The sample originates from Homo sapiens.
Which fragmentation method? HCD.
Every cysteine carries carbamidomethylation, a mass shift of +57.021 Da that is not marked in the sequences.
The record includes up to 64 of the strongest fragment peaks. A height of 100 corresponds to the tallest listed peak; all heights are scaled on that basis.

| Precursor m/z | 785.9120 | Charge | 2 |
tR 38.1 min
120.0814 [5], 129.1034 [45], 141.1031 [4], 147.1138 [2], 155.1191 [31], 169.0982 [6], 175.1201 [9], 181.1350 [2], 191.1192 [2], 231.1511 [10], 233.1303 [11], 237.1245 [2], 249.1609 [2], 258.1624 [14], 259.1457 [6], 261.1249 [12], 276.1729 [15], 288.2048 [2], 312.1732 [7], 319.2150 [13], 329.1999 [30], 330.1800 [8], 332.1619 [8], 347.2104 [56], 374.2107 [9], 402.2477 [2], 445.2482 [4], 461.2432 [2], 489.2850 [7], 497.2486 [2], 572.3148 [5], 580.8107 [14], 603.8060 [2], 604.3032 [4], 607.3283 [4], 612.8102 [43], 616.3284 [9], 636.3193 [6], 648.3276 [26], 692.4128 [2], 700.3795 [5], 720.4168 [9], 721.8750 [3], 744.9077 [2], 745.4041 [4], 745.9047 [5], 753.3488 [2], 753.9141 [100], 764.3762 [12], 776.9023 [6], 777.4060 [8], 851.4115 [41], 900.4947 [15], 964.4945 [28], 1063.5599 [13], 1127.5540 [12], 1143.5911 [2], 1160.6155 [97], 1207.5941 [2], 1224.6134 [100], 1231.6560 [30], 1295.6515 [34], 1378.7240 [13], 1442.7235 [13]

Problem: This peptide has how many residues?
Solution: 13 residues.

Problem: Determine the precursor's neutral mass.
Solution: First m/z − 1.00728, then × 2: 1569.809 Da.

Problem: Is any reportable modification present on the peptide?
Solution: Yep: oxidation on M9.

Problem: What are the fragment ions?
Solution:
175.1201,y1
288.2048,y2
402.2477,y3
489.2850,y4
636.3193,y5
764.3762,y6
851.4115,y7
964.4945,y8
1127.5540,y9
1224.6134,y10
612.8102,y10 2+
1295.6515,y11
648.3276,y11 2+
1442.7235,y12
276.1729,b2
347.2104,b3
607.3283,b5
720.4168,b6
700.3795,y6-CH4SO
900.4947,y8-CH4SO
1063.5599,y9-CH4SO
1160.6155,y10-CH4SO
1207.5941,y10-NH3
580.8107,y10-CH4SO 2+
603.8060,y10-H2O 2+
604.3032,y10-NH3 2+
1231.6560,y11-CH4SO
616.3284,y11-CH4SO 2+
1378.7240,y12-CH4SO
258.1624,b2-H2O
259.1457,b2-NH3
329.1999,b3-H2O
330.1800,b3-NH3
319.2150,a3
753.9141,precursor-CH4SO 2+
776.9023,precursor-H2O 2+
777.4060,precursor-NH3 2+
141.1031,internal-AP-CO
169.0982,internal-AP
233.1303,internal-PY-CO
261.1249,internal-PY
332.1619,internal-APY
374.2107,internal-PYL
445.2482,internal-APYL
461.2432,internal-PYLS
120.0814,imm(F)

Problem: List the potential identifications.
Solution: KFAPYLSQM[+15.9949]SNLR, almost certain

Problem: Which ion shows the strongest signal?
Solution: At m/z 1224.6134 the ion is y10, which denotes the last 10 residues (PYLSQMSNLR), charge 1+.

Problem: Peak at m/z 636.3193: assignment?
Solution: m/z 636.3193, ion y5, the last 5 residues (MSNLR), charge 1+.